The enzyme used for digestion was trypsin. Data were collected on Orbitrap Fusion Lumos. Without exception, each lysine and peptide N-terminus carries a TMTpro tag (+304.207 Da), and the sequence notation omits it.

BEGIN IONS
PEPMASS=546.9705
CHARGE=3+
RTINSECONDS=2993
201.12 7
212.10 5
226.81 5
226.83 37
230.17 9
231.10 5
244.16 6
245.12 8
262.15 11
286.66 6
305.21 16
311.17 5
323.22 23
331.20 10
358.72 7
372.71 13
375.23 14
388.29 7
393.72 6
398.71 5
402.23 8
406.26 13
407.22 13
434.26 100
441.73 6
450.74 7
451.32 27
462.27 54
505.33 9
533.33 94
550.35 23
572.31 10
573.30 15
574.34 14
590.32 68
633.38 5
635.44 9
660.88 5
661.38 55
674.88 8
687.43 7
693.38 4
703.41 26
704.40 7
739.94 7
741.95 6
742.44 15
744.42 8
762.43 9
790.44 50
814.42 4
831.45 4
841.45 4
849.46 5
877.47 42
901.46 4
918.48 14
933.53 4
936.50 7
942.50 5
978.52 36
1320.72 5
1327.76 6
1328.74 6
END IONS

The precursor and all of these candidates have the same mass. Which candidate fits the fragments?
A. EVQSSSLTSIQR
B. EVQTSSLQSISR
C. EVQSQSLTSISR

B, i.e. EVQTSSLQSISR. Matched b and y ions: 4 for A, 14 for B and 7 for C.

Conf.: confident
Identified fragments: 201.12 internal SL; 245.12 y2-NH3; 262.15 y2; 286.66 y5-H2O++; 305.21 intact tag; 375.23 y3; 406.26 a1; 434.26 b1; 462.27 y4; 505.33 a2; 533.33 b2; 572.31 y5-H2O; 573.30 y5-NH3; 590.32 y5; 633.38 a3; 661.38 b3; 703.41 y6; 744.42 b4-H2O; 762.43 b4; 790.44 y7; 831.45 b5-H2O; 849.46 b5; 877.47 y8; 918.48 b6-H2O; 936.50 b6; 978.52 y9